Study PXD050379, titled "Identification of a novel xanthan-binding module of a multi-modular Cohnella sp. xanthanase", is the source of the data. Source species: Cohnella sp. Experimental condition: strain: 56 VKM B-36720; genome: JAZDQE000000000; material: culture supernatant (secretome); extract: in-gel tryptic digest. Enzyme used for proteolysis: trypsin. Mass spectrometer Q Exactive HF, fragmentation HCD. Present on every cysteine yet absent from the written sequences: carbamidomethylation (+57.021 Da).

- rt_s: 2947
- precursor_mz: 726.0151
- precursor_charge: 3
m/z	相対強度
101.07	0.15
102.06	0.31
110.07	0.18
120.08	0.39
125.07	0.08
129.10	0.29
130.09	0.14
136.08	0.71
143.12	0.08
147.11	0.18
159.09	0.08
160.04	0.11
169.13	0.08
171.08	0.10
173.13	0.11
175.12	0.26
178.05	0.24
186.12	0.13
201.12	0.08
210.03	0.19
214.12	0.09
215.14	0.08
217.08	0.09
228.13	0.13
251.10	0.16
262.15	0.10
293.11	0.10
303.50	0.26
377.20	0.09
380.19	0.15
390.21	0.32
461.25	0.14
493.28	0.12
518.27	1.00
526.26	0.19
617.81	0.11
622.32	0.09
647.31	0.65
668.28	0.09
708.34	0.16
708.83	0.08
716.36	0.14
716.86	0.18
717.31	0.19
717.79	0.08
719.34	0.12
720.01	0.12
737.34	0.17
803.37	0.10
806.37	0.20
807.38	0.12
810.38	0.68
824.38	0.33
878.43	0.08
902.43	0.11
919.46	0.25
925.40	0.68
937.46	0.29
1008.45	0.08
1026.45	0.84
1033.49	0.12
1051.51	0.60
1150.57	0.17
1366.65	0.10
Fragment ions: y1 at 175.12, y2 at 262.15, y4 at 390.21, y5 at 461.25, y6 at 518.27, y7 at 647.31, y8 at 810.38, y9 at 925.40, y10 at 1026.45, b3 at 380.19, b4 at 493.28, b5 at 622.32, b6 at 737.34, b7 at 824.38, b8 at 937.46, b9 at 1051.51, b9++ at 526.26, b10 at 1150.57, b12 at 1366.65, b6-H2O at 719.34, b7-H2O at 806.37, b8-H2O at 919.46, b9-H2O at 1033.49, b11-NH3++ at 617.81, a1 at 102.06, a2 at 215.14, prec-H2O+++ at 720.01, internal-SL-CO at 173.13, internal-NV-CO at 186.12, internal-SL at 201.12, internal-NV at 214.12, internal-TD at 217.08, internal-LN at 228.13, internal-YE at 293.11, Imm-H at 110.07, Imm-Y at 136.08
Candidates, best first:
#1 ELHIEDSLNVTDYEGAGASR - 0.99
PTMs: none
Molecular formula: C91H142N26O36
Bond coverage: 16 of 19